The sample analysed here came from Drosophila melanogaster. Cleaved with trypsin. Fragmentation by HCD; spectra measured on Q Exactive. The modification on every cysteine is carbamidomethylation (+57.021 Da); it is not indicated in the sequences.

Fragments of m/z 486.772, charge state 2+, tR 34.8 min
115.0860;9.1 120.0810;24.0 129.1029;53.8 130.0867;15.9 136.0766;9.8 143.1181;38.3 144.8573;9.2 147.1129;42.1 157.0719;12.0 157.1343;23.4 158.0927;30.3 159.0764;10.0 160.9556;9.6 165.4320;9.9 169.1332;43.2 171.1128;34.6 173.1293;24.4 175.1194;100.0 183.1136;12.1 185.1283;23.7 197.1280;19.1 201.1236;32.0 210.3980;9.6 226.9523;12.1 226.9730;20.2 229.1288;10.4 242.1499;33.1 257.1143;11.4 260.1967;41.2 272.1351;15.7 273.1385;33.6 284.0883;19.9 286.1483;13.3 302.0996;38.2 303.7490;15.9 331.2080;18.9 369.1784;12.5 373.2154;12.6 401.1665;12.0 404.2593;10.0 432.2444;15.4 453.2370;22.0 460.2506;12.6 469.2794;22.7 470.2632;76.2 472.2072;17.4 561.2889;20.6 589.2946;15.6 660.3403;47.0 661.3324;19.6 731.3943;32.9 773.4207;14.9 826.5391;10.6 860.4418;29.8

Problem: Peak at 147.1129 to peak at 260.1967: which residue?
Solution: Measured gap 113.0838 versus residue mass 113.0841: a match to leucine or isoleucine (L/I).

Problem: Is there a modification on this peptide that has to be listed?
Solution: No modifications to list.

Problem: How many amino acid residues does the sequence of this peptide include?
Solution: 10 residues in total.

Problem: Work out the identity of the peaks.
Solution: 129.10 = y1-H2O, 130.09 = y1-NH3, 147.11 = y1, 242.15 = b3, 260.20 = y2, 432.24 = y4, 561.29 = y5, 731.39 = y7

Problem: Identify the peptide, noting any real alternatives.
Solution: {"AGIAVEGDIK": "98%"}
Probably co-isolated: ISLAEEGVR, charge 2, m/z 487.27; its peaks: 175.12 = y1, 201.12 = b2, 331.21 = y3, 460.25 = y4, 589.29 = y5, 773.42 = y7, 860.44 = y8